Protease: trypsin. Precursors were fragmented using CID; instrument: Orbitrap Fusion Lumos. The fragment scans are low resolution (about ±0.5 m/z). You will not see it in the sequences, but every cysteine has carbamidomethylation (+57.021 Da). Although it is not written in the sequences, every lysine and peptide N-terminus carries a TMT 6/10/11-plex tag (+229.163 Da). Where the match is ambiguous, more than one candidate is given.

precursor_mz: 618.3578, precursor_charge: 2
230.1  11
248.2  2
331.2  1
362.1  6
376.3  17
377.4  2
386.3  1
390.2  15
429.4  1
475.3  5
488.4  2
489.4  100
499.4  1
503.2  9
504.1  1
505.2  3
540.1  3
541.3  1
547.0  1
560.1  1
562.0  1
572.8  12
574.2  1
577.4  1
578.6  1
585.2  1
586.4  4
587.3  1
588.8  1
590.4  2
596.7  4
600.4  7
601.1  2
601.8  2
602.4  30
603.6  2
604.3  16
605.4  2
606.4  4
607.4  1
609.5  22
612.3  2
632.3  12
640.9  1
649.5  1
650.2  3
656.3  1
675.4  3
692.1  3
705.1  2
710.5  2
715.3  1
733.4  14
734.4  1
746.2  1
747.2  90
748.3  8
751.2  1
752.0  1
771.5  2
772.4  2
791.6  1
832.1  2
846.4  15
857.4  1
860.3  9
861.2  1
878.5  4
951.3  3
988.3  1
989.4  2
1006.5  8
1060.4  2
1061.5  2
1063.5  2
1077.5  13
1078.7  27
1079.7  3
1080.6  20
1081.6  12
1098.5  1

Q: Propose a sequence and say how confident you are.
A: M[Oxidation]SGEPIK
Assignment confidence: 95%
Alternative assignments: none found

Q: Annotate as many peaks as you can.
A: 376.3: y1, 489.4: y2, 503.2: b3-H2O, 504.1: b3-H2O iso1, 586.4: y3, 587.3: y3 iso1, 609.5: prec-H2O^2+, 632.3: b4-H2O, 650.2: b4, 747.2: b5, 748.3: b5 iso1, 772.4: y5, 860.3: b6, 861.2: b6 iso1

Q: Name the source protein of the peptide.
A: Regulation of nuclear pre-mRNA domain-containing protein 2 (Rprd2, Q6NXI6), residues 1116 to 1122.

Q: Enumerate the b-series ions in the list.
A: b4, b5 and b6.

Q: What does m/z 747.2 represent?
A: m/z 747.2 is b5: the first 5 residues (MSGEP), charge 1+.